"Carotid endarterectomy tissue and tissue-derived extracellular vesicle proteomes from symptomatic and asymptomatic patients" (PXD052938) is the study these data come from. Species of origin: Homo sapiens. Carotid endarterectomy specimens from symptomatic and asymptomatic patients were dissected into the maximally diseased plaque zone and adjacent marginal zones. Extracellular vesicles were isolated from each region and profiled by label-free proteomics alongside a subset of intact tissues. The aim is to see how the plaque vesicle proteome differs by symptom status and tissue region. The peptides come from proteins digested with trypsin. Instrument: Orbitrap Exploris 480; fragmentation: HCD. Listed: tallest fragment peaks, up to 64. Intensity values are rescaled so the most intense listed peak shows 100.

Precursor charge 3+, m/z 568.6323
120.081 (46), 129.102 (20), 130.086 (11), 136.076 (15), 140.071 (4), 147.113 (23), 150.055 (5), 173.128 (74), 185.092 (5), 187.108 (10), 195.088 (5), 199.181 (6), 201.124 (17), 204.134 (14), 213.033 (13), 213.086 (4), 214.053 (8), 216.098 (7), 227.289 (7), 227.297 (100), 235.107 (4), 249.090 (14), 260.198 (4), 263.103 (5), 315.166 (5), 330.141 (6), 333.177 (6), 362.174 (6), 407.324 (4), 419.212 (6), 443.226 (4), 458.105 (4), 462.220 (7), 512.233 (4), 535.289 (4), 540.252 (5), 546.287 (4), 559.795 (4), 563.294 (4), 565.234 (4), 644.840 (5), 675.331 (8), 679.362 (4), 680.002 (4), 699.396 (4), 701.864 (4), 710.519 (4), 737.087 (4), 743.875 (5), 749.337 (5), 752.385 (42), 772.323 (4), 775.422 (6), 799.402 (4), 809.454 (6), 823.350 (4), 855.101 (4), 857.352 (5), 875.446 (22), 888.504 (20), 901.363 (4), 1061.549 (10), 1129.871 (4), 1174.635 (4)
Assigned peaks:
147.113: y1+ +K
546.287: y5+
675.331: y6+ +E
875.446: y8+ +SL
1061.549: y9+ +K[Carboxymethyl]
1174.635: y10+ +L
644.840: y11++ +N
701.864: y12++ +N
752.385: y13++ +T
201.124: b2+ +TV
129.102: y1-H2O+
130.086: y1-NH3+
743.875: y13-NH3++
173.128: a2+
315.166: VTN internal
330.141: TNN internal
443.226: TNNL internal
Peptide candidates:
* TVTNNLK[Carboxymethyl]SLEAQAEK (0.75)